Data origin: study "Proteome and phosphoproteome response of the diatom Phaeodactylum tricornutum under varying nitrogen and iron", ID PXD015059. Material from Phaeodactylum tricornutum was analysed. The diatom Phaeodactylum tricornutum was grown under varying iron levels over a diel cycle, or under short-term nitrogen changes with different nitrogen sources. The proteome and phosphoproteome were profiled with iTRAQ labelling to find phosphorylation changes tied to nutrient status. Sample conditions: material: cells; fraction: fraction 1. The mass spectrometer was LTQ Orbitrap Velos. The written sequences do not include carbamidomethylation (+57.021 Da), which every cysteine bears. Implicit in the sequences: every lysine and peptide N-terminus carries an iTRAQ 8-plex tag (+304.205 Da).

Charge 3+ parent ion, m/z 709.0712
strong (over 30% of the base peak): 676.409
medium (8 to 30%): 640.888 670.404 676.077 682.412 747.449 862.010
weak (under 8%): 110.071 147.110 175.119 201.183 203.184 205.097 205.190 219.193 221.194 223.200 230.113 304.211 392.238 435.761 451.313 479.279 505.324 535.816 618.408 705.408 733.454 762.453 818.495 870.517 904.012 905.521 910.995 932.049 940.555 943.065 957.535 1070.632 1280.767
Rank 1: SLLEPILSHGS[Phospho]KR - 0.98
Modified residues: phosphorylation on S11; Molecular formula: C77[13C]14H158N25[15N]2O28P; Calculated mass: 2124.1918 Da; Error: +0.0 ppm; Matched intensity: 28%; Bonds covered: 6 of 12; Order taken from the database: P5-S11
What each peak is:
y1: 175.119
y2(2+): 304.211
b1: 392.238
b2: 505.324
b3: 618.408
b4: 747.449
y4-H3PO4: 733.454
y5-H3PO4: 870.517
y5-H3PO4(2+): 435.761
y6-H3PO4: 957.535
y6-H3PO4(2+): 479.279
y7-H3PO4: 1070.632
y7-H3PO4(2+): 535.816
y9-H3PO4: 1280.767
y9-H3PO4(2+): 640.888
y10-H3PO4(2+): 705.408
y12-H3PO4(2+): 818.495
immonium H: 110.071